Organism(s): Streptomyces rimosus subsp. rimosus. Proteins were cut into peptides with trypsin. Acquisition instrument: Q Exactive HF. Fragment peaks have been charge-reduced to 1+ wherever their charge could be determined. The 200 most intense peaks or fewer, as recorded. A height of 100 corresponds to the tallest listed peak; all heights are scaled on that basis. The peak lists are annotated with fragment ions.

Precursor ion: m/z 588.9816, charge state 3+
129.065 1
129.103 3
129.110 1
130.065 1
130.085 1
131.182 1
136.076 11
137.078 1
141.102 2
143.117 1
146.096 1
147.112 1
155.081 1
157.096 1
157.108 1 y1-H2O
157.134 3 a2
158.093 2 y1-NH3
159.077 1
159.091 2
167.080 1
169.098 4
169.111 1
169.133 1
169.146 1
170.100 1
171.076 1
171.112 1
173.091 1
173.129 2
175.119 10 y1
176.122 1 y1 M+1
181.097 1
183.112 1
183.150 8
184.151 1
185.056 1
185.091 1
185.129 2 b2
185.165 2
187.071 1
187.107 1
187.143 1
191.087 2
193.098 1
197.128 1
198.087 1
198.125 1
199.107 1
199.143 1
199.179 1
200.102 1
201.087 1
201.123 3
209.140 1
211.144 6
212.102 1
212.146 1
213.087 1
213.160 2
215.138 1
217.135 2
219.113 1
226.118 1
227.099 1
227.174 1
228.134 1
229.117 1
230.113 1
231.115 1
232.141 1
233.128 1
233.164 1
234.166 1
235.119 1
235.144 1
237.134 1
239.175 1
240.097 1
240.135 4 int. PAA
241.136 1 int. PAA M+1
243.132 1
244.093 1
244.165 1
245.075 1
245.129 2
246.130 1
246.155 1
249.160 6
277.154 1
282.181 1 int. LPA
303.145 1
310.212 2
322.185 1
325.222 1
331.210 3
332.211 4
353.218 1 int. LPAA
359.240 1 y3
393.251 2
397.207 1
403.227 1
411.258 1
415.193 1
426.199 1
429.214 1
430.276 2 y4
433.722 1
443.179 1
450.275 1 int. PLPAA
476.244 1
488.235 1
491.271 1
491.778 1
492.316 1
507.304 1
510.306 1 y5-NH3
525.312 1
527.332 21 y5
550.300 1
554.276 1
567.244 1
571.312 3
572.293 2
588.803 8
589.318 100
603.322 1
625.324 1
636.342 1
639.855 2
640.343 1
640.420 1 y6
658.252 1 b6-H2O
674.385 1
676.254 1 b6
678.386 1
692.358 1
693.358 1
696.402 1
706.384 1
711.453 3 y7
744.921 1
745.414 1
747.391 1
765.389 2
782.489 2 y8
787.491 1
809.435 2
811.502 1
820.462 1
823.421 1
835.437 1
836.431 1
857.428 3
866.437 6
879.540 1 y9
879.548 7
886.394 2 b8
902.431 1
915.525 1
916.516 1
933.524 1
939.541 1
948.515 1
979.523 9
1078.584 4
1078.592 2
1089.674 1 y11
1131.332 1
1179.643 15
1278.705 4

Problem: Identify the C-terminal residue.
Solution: Arginine, written R.

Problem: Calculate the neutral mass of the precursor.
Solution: Neutral mass: 1763.923 Da; formula: (m/z − 1.00728) × 3.

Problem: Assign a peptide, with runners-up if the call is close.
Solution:
  ALDDC[Carbamidomethyl]TPLPAAIPAALR: almost certain

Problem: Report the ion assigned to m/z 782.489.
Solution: The ion observed at m/z 782.489 is y8. It represents the last 8 residues (AAIPAALR), charge 1+.

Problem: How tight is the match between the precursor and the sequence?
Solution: A theoretical m/z of 588.9819 puts the error at -0.6 ppm.